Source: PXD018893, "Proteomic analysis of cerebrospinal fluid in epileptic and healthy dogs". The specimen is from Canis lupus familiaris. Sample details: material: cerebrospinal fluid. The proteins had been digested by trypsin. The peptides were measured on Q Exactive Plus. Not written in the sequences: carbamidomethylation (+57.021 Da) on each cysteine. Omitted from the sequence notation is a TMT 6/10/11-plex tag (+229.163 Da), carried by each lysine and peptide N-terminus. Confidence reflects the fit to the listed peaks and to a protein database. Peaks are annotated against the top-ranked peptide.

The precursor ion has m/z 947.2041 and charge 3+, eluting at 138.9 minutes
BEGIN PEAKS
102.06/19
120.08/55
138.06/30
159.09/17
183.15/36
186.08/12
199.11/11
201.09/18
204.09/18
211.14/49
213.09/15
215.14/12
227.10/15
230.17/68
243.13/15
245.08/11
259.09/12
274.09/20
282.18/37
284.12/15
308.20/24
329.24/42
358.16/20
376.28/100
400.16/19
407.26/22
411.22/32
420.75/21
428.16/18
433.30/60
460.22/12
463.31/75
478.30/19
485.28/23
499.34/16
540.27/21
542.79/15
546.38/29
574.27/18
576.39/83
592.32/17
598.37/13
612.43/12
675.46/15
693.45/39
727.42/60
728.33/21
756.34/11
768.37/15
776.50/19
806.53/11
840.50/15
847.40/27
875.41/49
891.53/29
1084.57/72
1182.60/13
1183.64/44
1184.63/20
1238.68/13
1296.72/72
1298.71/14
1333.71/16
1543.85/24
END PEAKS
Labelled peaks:
102.06: Imm-E
230.17: whole tag
282.18: internal PLA
329.24: b(1)
358.16: internal LED
376.28: y(1)
411.22: internal PLAE
463.31: y(2)
499.34: a(3)
540.27: internal PLAEE
576.39: y(3)
598.37: b(4)
675.46: y(4)
727.42: b(5)
776.50: y(5)
840.50: b(6)
891.53: y(6)
1084.57: b(8)
1183.64: b(9)
1296.72: b(10)
Peptide: VPTAELEDVLPLAEEIN(deam)TVLSK
Match probability: 0.98
Elemental formula: C122[13C]8H217N25[15N]2O42; Theoretical neutral mass: 2838.5884 Da; Precursor error: +0.7 ppm; Cleavages seen: 13 of 21; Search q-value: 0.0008; Protein: Vitamin D-binding protein (GC, A0A8P0TJY2); Location: 260-281; Protein's organism: Canis lupus